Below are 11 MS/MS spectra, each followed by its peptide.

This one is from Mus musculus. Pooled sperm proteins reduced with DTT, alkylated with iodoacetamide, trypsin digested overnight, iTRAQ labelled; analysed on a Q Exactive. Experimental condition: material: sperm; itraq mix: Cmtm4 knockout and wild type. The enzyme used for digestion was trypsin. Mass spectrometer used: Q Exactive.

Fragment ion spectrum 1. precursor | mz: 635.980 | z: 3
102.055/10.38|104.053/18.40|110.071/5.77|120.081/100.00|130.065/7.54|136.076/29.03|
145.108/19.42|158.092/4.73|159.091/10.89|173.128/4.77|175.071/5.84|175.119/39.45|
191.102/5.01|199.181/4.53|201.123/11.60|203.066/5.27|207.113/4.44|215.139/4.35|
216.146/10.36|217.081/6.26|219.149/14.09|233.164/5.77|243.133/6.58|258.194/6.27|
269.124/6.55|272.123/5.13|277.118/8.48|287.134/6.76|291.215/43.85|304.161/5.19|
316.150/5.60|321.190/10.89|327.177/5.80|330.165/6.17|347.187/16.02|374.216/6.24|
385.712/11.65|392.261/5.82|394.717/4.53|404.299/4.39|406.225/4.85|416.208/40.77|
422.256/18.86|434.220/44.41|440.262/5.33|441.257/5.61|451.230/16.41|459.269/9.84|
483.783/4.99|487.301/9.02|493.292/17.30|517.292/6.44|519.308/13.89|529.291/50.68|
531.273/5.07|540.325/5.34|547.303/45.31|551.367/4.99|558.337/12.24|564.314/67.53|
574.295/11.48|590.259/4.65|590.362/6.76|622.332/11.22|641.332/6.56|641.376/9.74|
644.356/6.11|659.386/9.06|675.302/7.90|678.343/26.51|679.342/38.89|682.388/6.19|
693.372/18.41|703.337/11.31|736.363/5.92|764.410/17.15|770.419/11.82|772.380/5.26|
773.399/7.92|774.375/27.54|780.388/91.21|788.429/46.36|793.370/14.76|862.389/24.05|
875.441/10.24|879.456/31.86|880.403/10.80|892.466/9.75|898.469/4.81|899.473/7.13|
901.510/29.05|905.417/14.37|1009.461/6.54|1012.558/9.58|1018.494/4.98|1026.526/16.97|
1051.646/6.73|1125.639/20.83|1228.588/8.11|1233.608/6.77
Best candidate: [+144.1021]-AMSIMN[+0.9840]SFVTDIFER
Confidence in the match: secure, 99%
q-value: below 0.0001
From protein: Histone H2B type 1-A (H2bc1, P70696)
Position in protein: 60-74
Protein's organism: Mus musculus
Fragment matches: {"102.055": "Imm-E", "104.053": "Imm-M", "120.081": "Imm-F", "145.108": "whole tag", "158.092": "y1-NH3", "173.128": "int SI-CO", "175.071": "int N[+0.9840]S-CO", "175.119": "y1", "201.123": "int SI", "203.066": "int N[+0.9840]S", "216.146": "b1", "217.081": "int TD", "277.118": "int FE", "287.134": "y2-NH3", "304.161": "y2", "316.150": "int VTD", "330.165": "int TDI", "347.187": "b2", "406.225": "a3", "416.208": "b3-H2O", "434.220": "b3", "451.230": "y3", "519.308": "a4", "529.291": "b4-H2O", "547.303": "b4", "564.314": "y4", "678.343": "b5", "679.342": "y5", "780.388": "y6", "793.370": "b6", "862.389": "b7-H2O", "879.456": "y7", "880.403": "b7", "1009.461": "b8-H2O", "1026.526": "y8", "1228.588": "y10"}

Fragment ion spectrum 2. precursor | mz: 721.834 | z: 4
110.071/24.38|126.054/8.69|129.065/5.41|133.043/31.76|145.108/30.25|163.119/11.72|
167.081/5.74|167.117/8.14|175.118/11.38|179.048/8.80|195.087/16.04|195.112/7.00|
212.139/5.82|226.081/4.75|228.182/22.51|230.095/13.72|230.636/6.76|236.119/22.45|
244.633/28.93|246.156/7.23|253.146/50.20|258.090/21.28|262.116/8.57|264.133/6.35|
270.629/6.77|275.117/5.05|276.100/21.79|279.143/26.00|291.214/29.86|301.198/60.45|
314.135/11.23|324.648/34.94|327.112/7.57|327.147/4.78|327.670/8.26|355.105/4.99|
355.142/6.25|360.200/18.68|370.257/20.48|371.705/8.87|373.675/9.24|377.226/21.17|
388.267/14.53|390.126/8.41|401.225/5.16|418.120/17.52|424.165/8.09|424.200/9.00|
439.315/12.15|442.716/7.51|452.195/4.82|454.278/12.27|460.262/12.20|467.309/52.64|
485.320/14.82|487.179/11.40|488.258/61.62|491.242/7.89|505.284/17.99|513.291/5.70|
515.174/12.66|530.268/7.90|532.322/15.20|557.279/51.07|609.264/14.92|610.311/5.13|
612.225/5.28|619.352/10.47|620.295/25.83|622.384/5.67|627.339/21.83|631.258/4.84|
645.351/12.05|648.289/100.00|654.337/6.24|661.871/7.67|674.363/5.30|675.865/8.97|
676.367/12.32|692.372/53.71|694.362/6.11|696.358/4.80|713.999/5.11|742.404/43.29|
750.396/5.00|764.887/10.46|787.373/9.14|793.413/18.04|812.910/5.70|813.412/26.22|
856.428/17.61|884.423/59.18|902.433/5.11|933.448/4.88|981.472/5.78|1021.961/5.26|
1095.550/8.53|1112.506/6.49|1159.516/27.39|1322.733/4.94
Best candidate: [+144.1021]-TNQC[+57.0215]PPPC[+57.0215]C[+57.0215]PPK[+144.1021]PC[+57.0215]C[+57.0215]PPK[+144.1021]PC[+57.0215]
Confidence in the match: secure, 99%
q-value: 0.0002
From protein: Sperm mitochondrial-associated cysteine-rich protein (Smcp, P15265)
Position in protein: 7-26
Protein's organism: Mus musculus
Peptide ends: one end was not made by the enzyme
Fragment matches: {"133.043": "Imm-C(cam)", "145.108": "whole tag", "179.048": "y1", "246.156": "b1", "258.090": "y2-H2O", "276.100": "y2", "355.142": "int C[+57.0215]PP", "360.200": "b2", "371.705": "y5²⁺", "418.120": "int PC[+57.0215]C[+57.0215]", "452.195": "int C[+57.0215]PPP", "460.262": "a3", "467.309": "int PPK[+144.1021]", "488.258": "b3", "515.174": "int PPC[+57.0215]C[+57.0215]", "612.225": "int PPPC[+57.0215]C[+57.0215]", "620.295": "a4", "627.339": "y4-H2O", "631.258": "b4-NH3", "645.351": "y4", "648.289": "b4", "713.999": "y15³⁺", "742.404": "y5", "764.887": "y10²⁺", "787.373": "int PK[+144.1021]PC[+57.0215]C[+57.0215]", "813.412": "y11²⁺", "884.423": "int PC[+57.0215]C[+57.0215]PPK[+144.1021]", "902.433": "y6", "1021.961": "y14²⁺", "1159.516": "y8"}

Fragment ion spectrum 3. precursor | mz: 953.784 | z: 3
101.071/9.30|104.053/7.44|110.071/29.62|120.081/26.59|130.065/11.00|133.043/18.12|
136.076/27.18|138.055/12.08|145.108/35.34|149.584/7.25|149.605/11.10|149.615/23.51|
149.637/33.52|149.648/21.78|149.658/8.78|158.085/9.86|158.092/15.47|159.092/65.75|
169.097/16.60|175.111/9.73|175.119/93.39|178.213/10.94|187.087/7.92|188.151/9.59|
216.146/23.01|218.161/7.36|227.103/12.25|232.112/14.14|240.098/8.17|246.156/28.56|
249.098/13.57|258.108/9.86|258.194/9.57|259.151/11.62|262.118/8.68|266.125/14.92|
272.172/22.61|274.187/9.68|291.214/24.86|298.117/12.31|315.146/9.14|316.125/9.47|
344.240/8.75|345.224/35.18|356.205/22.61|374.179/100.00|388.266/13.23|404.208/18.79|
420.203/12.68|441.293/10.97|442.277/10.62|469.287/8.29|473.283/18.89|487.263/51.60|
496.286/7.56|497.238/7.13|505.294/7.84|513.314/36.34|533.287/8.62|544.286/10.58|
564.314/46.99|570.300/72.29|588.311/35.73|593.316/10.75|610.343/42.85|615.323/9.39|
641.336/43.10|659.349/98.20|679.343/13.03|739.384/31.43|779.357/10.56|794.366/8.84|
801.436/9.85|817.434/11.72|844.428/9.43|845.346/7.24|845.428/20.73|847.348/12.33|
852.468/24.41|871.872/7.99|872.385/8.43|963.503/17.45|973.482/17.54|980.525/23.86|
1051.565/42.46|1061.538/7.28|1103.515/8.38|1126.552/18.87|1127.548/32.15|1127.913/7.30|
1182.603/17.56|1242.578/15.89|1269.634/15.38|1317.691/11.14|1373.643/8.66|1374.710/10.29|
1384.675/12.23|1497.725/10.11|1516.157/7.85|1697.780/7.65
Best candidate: [+144.1021]-NDITAWQEC[+57.0215]VNNSMAQLEHQAVR isolated at M+1
Confidence in the match: probable, 90%
Close rivals: [+144.1021]-NDITAWQEC[+57.0215]VNN[+0.9840]SMAQLEHQAVR [outside chance, 5%]
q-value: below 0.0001
From protein: Pre-mRNA-splicing factor SPF27 (Bcas2, Q9D287)
Position in protein: 98-120
Protein's organism: Mus musculus
Fragment matches, assuming the first: {"101.071": "Imm-Q", "104.053": "Imm-M", "110.071": "Imm-H", "133.043": "Imm-C(cam)", "145.108": "whole tag", "158.092": "y1-NH3", "159.092": "Imm-W", "175.119": "y1", "240.098": "int QE-H2O", "258.108": "int QE", "259.151": "b1", "266.125": "int HQ", "274.187": "y2", "298.117": "int NNS-H2O", "315.146": "int WQ", "316.125": "int NNS", "345.224": "y3", "374.179": "b2", "473.283": "y4", "487.263": "b3", "570.300": "b4-H2O", "588.311": "b4", "593.316": "y5-NH3", "610.343": "y5", "641.336": "b5-H2O", "659.349": "b5", "739.384": "y6", "817.434": "a6", "845.428": "b6", "852.468": "y7", "963.503": "y8-NH3", "973.482": "b7", "980.525": "y8", "1051.565": "y9", "1182.603": "y10", "1269.634": "y11", "1497.725": "y13"}

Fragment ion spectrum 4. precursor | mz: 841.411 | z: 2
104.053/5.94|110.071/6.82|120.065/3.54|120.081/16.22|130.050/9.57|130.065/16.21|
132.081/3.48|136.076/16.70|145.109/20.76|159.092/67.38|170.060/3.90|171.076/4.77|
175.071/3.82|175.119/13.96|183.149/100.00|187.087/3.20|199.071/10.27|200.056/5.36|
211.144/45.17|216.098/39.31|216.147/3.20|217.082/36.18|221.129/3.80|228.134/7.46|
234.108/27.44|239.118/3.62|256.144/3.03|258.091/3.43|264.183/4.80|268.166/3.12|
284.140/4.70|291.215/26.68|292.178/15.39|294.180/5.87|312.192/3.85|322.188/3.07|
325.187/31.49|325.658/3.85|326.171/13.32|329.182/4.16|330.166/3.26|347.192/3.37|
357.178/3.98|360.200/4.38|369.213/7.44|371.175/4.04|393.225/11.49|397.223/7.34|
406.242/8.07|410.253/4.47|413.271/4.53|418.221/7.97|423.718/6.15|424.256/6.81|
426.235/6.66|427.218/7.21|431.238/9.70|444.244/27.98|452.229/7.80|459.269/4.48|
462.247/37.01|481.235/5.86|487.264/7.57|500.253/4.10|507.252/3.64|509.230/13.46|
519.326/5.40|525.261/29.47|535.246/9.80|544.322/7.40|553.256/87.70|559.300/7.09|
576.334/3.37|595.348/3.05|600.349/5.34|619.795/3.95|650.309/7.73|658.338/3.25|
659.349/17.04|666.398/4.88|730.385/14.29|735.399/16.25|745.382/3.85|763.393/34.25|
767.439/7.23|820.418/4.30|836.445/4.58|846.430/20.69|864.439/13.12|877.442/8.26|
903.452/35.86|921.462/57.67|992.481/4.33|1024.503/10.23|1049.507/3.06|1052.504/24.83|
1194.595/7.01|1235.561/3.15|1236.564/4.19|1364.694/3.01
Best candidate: [+144.1021]-FTC[+57.0215]PLTGMWPINT
Confidence in the match: secure, 99%
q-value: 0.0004
Peptide ends: one end was not made by the enzyme
Fragment matches: {"104.053": "Imm-M", "120.065": "y1", "120.081": "Imm-F", "145.109": "whole tag", "159.092": "Imm-W", "183.149": "int PL-CO", "211.144": "int PL", "216.098": "y2-H2O", "217.082": "y2-NH3", "228.134": "int IN", "234.108": "y2", "256.144": "int WP-CO", "258.091": "int C[+57.0215]P", "264.183": "a1", "284.140": "int WP", "292.178": "b1", "294.180": "int PLT-H2O", "312.192": "int PLT", "325.187": "int PIN", "329.182": "y3-H2O", "330.166": "y3-NH3", "347.192": "y3", "369.213": "int PLTG", "371.175": "int C[+57.0215]PL", "393.225": "b2", "397.223": "int WPI", "426.235": "y4-H2O", "427.218": "y4-NH3", "444.244": "y4", "500.253": "int PLTGM", "525.261": "a3", "535.246": "b3-H2O", "553.256": "b3", "650.309": "b4", "735.399": "a5", "745.382": "b5-H2O", "763.393": "b5", "836.445": "a6", "846.430": "b6-H2O", "864.439": "b6", "903.452": "b7-H2O", "921.462": "b7", "1024.503": "a8", "1052.504": "b8"}

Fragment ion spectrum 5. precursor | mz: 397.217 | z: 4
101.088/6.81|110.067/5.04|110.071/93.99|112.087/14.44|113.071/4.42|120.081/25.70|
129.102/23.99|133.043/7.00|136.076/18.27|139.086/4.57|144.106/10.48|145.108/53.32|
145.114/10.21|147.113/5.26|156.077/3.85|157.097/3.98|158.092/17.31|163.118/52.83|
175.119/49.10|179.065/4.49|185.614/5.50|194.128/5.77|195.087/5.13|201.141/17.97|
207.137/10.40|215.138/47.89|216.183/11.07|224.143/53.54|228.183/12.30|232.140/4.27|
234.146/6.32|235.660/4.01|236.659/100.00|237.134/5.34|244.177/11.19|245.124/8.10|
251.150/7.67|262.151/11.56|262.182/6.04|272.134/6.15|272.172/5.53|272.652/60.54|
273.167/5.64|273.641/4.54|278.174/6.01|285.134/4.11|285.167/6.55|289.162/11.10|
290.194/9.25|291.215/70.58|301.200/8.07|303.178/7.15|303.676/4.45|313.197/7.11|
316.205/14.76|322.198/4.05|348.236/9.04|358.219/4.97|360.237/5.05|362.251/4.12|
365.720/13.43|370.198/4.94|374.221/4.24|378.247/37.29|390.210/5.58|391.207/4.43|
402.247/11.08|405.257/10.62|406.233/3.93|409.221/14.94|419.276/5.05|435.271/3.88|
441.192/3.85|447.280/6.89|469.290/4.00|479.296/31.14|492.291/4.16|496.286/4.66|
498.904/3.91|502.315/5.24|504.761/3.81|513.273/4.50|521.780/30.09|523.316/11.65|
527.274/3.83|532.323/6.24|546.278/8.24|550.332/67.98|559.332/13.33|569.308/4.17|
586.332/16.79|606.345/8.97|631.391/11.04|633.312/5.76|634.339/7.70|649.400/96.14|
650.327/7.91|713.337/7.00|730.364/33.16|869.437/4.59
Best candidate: [+144.1021]-QRN[+0.9840]GVRPSHFSR
Confidence in the match: probable, 90%
From protein: Small ribosomal subunit protein eS19 (Rps19, Q9CZX8)
Position in protein: 83-94
Protein's organism: Mus musculus
Fragment matches: {"110.071": "Imm-H", "112.087": "Imm-R-NH3", "120.081": "Imm-F", "145.108": "whole tag", "158.092": "y1-NH3", "175.119": "y1", "215.138": "b2²⁺", "245.124": "y2-NH3", "262.151": "y2", "272.652": "b3²⁺", "273.167": "b1", "273.641": "y4²⁺", "313.197": "int GVR", "391.207": "y3-H2O", "409.221": "y3", "513.273": "y9-NH3²⁺", "521.780": "y9²⁺", "527.274": "b3-NH3", "546.278": "y4", "633.312": "y5", "713.337": "y6-NH3", "730.364": "y6", "869.437": "y7-NH3"}

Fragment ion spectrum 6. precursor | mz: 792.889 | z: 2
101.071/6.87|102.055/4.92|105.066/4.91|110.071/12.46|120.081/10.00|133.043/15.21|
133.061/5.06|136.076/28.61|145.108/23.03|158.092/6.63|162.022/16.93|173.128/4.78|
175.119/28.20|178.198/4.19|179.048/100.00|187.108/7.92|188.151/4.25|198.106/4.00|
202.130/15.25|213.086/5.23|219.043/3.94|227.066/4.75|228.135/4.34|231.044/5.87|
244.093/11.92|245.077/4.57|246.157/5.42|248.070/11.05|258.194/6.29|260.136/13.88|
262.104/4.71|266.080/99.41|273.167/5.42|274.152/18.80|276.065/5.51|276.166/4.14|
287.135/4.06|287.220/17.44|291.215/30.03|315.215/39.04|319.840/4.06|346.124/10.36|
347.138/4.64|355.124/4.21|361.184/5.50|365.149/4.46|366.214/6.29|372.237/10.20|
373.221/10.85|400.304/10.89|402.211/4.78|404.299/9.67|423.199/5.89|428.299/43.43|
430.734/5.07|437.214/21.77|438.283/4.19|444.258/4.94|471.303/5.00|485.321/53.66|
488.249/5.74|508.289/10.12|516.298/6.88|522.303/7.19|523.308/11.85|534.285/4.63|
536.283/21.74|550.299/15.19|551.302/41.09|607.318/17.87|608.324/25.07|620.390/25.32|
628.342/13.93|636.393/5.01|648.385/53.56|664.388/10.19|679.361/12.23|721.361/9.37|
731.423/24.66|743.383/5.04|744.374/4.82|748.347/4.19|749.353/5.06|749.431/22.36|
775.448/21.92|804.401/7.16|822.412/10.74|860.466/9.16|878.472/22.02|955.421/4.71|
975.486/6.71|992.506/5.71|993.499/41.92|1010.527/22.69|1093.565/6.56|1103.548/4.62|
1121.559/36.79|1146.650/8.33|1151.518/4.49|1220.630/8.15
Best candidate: [+144.1021]-GILGYTEDQVVSC[+57.0215]
Confidence in the match: secure, 99%
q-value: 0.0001
Peptide ends: one end was not made by the enzyme
Fragment matches: {"101.071": "Imm-Q", "102.055": "Imm-E", "133.043": "Imm-C(cam)", "136.076": "Imm-Y", "145.108": "whole tag", "179.048": "y1", "187.108": "int VS", "202.130": "b1", "227.066": "int ED-H2O", "228.135": "int QV", "244.093": "int DQ", "245.077": "int ED", "248.070": "y2-H2O", "266.080": "y2", "287.220": "a2", "315.215": "b2", "346.124": "int TED", "347.138": "y3-H2O", "365.149": "y3", "400.304": "a3", "428.299": "b3", "485.321": "b4", "620.390": "a5", "648.385": "b5", "731.423": "b6-H2O", "749.431": "b6", "860.466": "b7-H2O", "878.472": "b7", "975.486": "b8-H2O", "993.499": "b8", "1093.565": "a9", "1103.548": "b9-H2O", "1121.559": "b9", "1220.630": "b10"}

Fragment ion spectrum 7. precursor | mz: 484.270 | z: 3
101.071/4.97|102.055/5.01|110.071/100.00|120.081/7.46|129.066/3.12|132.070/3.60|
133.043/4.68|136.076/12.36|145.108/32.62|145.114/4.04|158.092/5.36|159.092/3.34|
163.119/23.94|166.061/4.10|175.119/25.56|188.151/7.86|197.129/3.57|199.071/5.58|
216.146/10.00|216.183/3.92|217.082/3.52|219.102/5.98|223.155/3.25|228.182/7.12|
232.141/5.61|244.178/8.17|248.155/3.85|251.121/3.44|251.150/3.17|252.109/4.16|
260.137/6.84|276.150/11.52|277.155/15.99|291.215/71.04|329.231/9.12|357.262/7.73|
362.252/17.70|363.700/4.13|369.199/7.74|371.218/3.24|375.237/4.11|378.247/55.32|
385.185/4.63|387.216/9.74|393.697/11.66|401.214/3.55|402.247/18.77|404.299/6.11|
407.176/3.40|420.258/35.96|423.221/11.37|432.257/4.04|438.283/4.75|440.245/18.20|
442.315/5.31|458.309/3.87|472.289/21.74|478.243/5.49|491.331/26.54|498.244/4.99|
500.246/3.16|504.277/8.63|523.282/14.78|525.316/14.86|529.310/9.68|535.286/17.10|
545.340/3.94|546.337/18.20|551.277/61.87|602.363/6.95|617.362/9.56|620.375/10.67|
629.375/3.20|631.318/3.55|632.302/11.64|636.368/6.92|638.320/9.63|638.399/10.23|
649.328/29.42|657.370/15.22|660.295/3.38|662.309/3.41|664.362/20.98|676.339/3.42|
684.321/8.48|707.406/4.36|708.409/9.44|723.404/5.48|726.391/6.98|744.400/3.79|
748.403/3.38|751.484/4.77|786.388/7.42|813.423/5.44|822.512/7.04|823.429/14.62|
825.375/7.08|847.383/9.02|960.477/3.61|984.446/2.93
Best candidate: [+144.1021]-VLN[+0.9840]GQSSELSK[+144.1021]
Confidence in the match: secure, 99%
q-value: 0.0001
From protein: Protein SPATA31F3 (Spata31f3, Q80YD3)
Protein's organism: Mus musculus
Fragment matches: {"101.071": "Imm-Q", "102.055": "Imm-E", "145.108": "whole tag", "216.183": "a1", "244.178": "b1", "291.215": "y1", "357.262": "b2", "378.247": "y2", "472.289": "b3", "491.331": "y3", "529.310": "b4", "602.363": "y4-H2O", "620.375": "y4", "629.375": "a5", "657.370": "b5", "707.406": "y5", "726.391": "b6-H2O", "744.400": "b6", "813.423": "b7-H2O", "960.477": "b8"}

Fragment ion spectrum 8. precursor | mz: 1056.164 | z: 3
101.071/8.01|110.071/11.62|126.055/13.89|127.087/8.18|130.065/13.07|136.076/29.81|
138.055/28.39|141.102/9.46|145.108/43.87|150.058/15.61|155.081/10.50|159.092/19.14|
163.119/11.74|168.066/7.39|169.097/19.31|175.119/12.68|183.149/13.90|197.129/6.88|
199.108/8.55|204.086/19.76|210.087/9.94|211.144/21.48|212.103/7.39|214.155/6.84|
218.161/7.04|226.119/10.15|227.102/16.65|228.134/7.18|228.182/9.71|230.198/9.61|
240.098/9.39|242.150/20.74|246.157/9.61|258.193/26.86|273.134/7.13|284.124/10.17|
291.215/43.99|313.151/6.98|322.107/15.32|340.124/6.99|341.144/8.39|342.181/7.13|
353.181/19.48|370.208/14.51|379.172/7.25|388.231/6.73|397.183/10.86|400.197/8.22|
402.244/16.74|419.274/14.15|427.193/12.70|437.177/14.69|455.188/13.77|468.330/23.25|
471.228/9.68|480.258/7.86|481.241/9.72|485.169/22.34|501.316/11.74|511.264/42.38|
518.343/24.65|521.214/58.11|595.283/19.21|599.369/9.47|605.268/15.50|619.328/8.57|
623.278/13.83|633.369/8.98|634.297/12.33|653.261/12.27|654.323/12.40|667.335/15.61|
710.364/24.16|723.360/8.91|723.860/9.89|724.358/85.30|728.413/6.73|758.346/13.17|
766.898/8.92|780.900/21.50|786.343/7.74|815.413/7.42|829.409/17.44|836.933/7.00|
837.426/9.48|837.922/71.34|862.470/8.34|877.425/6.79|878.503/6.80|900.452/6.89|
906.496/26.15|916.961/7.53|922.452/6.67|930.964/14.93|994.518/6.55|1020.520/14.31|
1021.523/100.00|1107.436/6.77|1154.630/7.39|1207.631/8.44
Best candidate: [+144.1021]-TC[+57.0215]DIK[+144.1021]DPSQNINWVVPEGGGGPAYN[+0.9840]GM isolated at M+1
Confidence in the match: probable, 90%
From protein: Electron transfer flavoprotein-ubiquinone oxidoreductase, mitochondrial (Etfdh, Q921G7)
Position in protein: 590-616
Protein's organism: Mus musculus
Fragment matches: {"101.071": "Imm-Q", "136.076": "Imm-Y", "145.108": "whole tag", "150.058": "y1", "159.092": "Imm-W", "212.103": "int GGP", "218.161": "a1", "226.119": "int GPA", "246.157": "b1", "284.124": "int PEG", "313.151": "int PSQ", "322.107": "y3", "341.144": "int PEGG", "400.197": "int NWV", "427.193": "int PSQN", "455.188": "int PEGGGG", "485.169": "y4", "501.316": "int DIK[+144.1021]", "511.264": "b6²⁺", "521.214": "b3", "634.297": "b4", "653.261": "y6", "654.323": "int PSQNIN", "667.335": "b9²⁺", "724.358": "b10²⁺", "780.900": "b11²⁺", "829.409": "b12-NH3²⁺", "837.922": "b12²⁺", "878.503": "a5", "906.496": "b5", "922.452": "b13-NH3²⁺", "930.964": "b13²⁺", "1021.523": "b6", "1107.436": "y12"}

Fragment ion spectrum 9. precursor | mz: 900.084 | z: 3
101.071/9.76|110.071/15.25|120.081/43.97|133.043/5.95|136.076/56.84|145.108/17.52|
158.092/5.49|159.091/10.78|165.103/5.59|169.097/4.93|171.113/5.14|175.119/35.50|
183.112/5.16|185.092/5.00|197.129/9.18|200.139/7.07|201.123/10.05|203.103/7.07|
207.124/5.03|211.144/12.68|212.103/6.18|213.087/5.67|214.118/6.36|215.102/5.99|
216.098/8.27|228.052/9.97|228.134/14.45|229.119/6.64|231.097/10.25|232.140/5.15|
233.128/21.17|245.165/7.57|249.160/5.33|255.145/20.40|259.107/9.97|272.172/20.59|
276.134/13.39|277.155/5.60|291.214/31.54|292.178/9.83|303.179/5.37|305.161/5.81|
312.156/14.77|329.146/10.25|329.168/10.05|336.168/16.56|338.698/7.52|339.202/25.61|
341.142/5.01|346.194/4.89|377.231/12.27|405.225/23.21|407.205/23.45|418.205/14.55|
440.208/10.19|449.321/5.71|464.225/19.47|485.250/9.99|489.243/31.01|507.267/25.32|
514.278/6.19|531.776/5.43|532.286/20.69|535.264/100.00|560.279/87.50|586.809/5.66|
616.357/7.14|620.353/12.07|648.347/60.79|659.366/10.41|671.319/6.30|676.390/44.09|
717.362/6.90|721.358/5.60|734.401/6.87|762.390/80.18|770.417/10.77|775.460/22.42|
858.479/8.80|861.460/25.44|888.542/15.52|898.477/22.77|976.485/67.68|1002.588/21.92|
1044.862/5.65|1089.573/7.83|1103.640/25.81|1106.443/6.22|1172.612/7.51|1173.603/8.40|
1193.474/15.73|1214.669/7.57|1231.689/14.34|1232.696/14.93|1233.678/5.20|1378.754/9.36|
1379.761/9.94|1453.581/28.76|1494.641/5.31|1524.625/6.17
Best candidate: [+144.1021]-ASDAAPLQYLAPYSGC[+57.0215]SMGEYFR
Confidence in the match: secure, 99%
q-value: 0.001
From protein: ATP synthase F(1) complex subunit alpha, mitochondrial (Atp5f1a, Q03265)
Position in protein: 279-301
Protein's organism: Mus musculus
Peptide ends: one end was not made by the enzyme
Fragment matches: {"101.071": "Imm-Q", "120.081": "Imm-F", "133.043": "Imm-C(cam)", "136.076": "Imm-Y", "145.108": "whole tag", "158.092": "y1-NH3", "175.119": "y1", "303.179": "b2", "305.161": "y2-NH3", "339.202": "int PLQ", "418.205": "b3", "485.250": "y3", "489.243": "b4", "532.286": "a5", "560.279": "b5", "671.319": "y5", "770.417": "b7", "898.477": "b8", "1106.443": "y9", "1193.474": "y10", "1453.581": "y12", "1524.625": "y13"}

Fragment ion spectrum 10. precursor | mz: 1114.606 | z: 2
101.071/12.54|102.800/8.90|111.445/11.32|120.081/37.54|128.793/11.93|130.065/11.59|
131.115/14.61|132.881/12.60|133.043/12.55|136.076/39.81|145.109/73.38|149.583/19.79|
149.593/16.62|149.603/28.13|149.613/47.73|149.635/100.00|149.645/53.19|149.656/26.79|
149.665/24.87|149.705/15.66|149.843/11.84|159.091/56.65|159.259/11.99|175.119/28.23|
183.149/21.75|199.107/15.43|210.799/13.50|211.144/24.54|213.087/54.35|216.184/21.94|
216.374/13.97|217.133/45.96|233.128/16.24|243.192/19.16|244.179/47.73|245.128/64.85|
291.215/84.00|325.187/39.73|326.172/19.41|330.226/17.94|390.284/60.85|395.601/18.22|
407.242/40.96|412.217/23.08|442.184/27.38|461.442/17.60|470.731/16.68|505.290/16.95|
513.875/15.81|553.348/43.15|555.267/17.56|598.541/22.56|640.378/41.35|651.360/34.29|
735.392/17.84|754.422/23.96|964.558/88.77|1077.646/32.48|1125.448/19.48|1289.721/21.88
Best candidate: [+144.1021]-VYPFWTPDIPLNSYVK[+144.1021] isolated at M+1
Confidence in the match: secure, 99%
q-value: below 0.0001
From protein: Tetratricopeptide repeat protein 38 (Ttc38, A3KMP2)
Position in protein: 164-179
Protein's organism: Mus musculus
Fragment matches: {"120.081": "Imm-F", "136.076": "Imm-Y", "145.109": "whole tag", "159.091": "Imm-W", "216.184": "a1", "244.179": "b1", "291.215": "y1", "325.187": "int PLN", "326.172": "int PDI", "390.284": "y2", "407.242": "b2", "412.217": "int PLNS", "553.348": "y3", "640.378": "y4", "651.360": "b4", "754.422": "y5", "964.558": "y7", "1077.646": "y8", "1289.721": "y10"}

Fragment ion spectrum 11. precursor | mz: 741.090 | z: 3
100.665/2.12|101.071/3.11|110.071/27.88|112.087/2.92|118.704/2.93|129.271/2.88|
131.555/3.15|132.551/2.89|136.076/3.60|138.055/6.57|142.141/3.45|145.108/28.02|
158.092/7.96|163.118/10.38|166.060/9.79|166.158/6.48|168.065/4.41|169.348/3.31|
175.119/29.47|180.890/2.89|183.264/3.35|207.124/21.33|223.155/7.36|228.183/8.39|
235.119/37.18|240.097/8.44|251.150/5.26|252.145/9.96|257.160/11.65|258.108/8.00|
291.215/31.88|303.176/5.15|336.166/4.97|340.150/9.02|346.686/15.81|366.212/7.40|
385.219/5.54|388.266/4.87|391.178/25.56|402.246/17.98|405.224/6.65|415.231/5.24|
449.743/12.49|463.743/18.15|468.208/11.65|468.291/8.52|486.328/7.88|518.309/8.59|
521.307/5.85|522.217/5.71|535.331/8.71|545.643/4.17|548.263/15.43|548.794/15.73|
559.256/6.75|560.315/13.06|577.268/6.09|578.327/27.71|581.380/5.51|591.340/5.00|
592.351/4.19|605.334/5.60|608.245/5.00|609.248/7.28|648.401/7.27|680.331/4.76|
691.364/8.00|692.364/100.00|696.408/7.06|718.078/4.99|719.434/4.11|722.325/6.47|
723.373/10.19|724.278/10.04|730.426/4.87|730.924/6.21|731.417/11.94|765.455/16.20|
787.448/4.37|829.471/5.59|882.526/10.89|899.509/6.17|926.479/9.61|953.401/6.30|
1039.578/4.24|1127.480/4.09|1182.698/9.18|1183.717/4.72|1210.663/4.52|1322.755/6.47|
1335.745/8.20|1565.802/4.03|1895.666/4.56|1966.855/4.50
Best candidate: [+144.1021]-K[+144.1021]C[+57.0215]DPHIGLLHR[+28.0313]GTEK[+144.1021]
Confidence in the match: probable, 90%
From protein: NADH dehydrogenase [ubiquinone] iron-sulfur protein 2, mitochondrial (Ndufs2, Q91WD5)
Position in protein: 108-122
Protein's organism: Mus musculus
Fragment matches: {"110.071": "Imm-H", "145.108": "whole tag", "291.215": "y1", "346.686": "b3²⁺", "402.246": "y2-H2O", "405.224": "int PHIG", "463.743": "b5²⁺", "518.309": "int PHIGL", "521.307": "y3", "548.794": "b7²⁺", "560.315": "b2-NH3", "578.327": "y4", "605.334": "b8²⁺", "648.401": "y10²⁺", "692.364": "b3", "765.455": "y12²⁺", "899.509": "y6", "926.479": "b5", "1039.578": "b6", "1182.698": "y9", "1322.755": "b9"}